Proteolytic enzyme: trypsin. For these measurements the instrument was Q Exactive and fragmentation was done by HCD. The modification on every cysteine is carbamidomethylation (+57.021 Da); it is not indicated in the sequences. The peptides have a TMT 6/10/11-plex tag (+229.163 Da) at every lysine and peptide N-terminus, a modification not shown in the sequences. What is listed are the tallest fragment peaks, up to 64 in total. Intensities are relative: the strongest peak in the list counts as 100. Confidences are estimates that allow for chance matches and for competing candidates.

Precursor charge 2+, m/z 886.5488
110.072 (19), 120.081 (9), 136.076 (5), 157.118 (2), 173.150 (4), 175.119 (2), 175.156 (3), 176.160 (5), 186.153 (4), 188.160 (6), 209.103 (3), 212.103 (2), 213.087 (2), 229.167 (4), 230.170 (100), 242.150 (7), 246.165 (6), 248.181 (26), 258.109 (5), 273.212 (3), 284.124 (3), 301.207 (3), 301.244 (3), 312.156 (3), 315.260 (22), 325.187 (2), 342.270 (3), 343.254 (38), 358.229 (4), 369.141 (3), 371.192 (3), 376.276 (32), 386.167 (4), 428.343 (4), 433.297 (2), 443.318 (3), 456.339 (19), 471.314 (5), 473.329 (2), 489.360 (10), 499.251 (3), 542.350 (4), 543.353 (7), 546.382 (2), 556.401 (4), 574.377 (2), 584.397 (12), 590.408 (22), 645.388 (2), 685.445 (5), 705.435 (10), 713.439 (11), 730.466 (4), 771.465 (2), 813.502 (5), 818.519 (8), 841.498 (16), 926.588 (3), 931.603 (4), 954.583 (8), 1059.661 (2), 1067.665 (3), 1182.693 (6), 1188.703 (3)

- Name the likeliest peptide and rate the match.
  1. IIQEQIIDTLK (99%)

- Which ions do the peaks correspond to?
  230.170 tag ion, 242.150 internal-IQ, 258.109 internal-QE, 315.260 a1, 343.254 b1, 371.192 internal-IQE, 376.276 y1, 386.167 internal-QEQ, 428.343 a2, 456.339 b2, 489.360 y2, 499.251 internal-IQEQ, 556.401 a3, 584.397 b3, 590.408 y3, 685.445 a4, 705.435 y4, 713.439 b4, 813.502 a5, 818.519 y5, 841.498 b5, 926.588 a6, 931.603 y6, 954.583 b6, 1059.661 y7, 1067.665 b7, 1182.693 b8, 1188.703 y8

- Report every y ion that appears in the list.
  y1, y2, y3, y4, y5, y6, y7 and y8.